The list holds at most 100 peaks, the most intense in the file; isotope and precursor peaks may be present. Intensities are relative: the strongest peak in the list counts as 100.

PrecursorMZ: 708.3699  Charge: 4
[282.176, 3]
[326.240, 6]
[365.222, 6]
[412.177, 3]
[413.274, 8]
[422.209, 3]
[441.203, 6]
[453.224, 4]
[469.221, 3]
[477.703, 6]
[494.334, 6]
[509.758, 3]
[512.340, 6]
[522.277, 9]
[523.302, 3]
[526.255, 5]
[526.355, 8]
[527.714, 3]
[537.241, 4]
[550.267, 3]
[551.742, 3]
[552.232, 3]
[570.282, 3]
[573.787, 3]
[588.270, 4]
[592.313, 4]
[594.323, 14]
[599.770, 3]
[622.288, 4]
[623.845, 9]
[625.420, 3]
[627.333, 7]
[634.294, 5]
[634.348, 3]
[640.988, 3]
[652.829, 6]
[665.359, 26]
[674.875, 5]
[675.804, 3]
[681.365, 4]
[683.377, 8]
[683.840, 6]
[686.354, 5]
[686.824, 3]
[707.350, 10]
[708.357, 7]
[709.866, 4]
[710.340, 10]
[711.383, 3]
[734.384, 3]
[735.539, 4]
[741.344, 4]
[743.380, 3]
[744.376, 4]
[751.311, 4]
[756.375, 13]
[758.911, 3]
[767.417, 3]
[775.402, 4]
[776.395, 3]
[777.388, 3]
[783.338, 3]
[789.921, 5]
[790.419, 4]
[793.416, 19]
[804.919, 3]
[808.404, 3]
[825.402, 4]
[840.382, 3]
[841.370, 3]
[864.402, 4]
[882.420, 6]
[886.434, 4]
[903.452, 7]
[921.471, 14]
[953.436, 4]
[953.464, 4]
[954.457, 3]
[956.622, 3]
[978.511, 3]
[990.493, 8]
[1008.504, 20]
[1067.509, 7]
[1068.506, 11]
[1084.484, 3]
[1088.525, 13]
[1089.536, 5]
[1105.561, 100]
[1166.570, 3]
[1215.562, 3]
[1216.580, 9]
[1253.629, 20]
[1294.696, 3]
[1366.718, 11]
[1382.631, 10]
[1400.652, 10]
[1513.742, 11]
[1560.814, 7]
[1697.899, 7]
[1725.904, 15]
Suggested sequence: VLLSVLGNHQGAGFANFPSQQAASAFAK - 99%
Modified residues: none; Molecular formula: C128H196N36O37; Error: -2.0 ppm; Bonds covered: 14 of 27; Observed mass: 2829.450 Da; Residues the ladder does not order: V1-L3, G7-G13, F14-A15, A23-A25, F26-K28
Interpreted peaks: y3 +FAK (365.222), y6 +ASA (594.323), y7 +A (665.359), y8 +Q (793.416), y9 +Q (921.471), y10 +S (1008.504), y11 +P (1105.561), y13²⁺ +NF (683.840), b3 +VLL (326.240), b4 +S (413.274), b5 +V (512.340), b6 +L (625.420), b13²⁺ (623.845), b16²⁺ +FAN (789.921), b17 +F (1725.904), y8-H2O (775.402), y8-NH3 (776.395), y9-H2O (903.452), y10-H2O (990.493), y11-NH3 (1088.525), y14-H2O²⁺ (710.340), b5-H2O (494.334), b16-H2O (1560.814), a17 (1697.899), b16²⁺+i (790.419), y11-NH3+i (1089.536)

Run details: Proteins were subjected to digestion with trypsin. MS2 spectra: CID, acquired on timsTOF Pro.